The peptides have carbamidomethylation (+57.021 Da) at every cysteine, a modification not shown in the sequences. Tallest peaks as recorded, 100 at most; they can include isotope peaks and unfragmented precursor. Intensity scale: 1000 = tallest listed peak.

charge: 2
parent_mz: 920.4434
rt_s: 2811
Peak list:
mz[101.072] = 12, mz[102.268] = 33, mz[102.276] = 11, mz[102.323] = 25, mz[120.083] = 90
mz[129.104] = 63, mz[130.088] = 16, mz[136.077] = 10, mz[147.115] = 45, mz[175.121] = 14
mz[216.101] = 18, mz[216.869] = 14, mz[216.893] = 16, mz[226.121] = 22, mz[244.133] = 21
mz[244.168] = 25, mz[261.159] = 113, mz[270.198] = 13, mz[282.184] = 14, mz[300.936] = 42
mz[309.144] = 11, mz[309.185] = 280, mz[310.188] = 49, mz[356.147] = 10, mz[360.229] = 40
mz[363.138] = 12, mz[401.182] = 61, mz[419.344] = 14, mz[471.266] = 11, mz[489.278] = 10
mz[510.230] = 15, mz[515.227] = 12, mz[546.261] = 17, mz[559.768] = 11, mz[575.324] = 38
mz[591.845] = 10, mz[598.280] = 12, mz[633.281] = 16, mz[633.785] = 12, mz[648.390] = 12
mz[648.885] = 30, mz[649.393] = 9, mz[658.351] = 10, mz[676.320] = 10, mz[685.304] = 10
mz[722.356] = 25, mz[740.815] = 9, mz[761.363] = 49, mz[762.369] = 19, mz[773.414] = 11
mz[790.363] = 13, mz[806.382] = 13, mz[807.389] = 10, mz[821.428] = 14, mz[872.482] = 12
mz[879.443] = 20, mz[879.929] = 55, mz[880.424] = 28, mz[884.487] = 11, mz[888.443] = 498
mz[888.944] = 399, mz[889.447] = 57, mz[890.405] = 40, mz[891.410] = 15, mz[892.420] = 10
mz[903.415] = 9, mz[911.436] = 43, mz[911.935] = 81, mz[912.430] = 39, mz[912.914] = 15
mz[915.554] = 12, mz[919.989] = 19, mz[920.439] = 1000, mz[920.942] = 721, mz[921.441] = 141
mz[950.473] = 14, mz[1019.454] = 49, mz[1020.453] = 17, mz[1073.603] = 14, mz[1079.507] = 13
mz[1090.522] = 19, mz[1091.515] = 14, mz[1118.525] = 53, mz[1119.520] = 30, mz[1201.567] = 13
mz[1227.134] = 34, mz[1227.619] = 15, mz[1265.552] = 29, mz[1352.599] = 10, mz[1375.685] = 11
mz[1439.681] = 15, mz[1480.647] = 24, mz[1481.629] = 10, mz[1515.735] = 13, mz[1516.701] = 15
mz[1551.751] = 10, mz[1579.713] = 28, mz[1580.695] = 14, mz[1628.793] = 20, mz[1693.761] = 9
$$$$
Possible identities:
  REDNFVEEVM(ox)SQVNK, probability 0.99
Molecular formula: C76H122N22O29S
Monoisotopic mass: 1838.8469 Da
Mass error: +13.8 ppm
Intensity explained: 78%
Source protein: Elongation factor Ts (tsf, A0AAW9JZS4)
Residues: 279-293
Protein's organism: Carnobacterium maltaromaticum
Neutral mass: 1838.872 Da
Stretches of unproven order: R1-D3, F5-V6
Interpreted peaks: prec^2+ (920.44), prec^2+ isotope (920.94), prec-CH4SO^2+ (888.44), prec-CH4SO^2+ isotope (888.94), prec^2+ 2nd isotope (921.44), y2 (261.16), immonium F (120.08), prec-NH3^2+ (911.94), y1-H2O (129.10), b3 (401.18), prec-CH4SO^2+ 2nd isotope (889.45), b9 (1118.53), b8 (1019.45), b6 (761.36), y1 (147.12), prec-H2O^2+ (911.44), b7 (890.41), y3 (360.23), prec-NH3^2+ isotope (912.43), y5 (575.32), b9 isotope (1119.52), b10 (1265.55), b13 (1579.71), y6 (722.36), b12 (1480.65), y2-NH3 (244.13), b6 isotope (762.37), a9 (1090.52), b8 isotope (1020.45), b10^2+ (633.28), y1-NH3 (130.09), b7 isotope (891.41), y12 (1439.68), b8^2+ (510.23), y7 (821.43), y8 (950.47), a9 isotope (1091.52), b13^2+ (790.36), b10-CH4SO (1201.57), y9 (1079.51), int(M(ox)SQ) (363.14), b10^2+ isotope (633.79), b4 (515.23), immonium Q (101.07), b9^2+ (559.77), y4-NH3 (471.27), b11 (1352.60), b7 2nd isotope (892.42), b14 (1693.76), b12^2+ (740.82)

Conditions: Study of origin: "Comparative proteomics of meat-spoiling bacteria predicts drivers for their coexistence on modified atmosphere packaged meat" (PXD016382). Conditions of this sample: material: bacterial cells; medium: meat simulation medium; time: exponential growth phase. Digestion: trypsin. Precursors were fragmented using HCD; instrument: Q Exactive HF-X.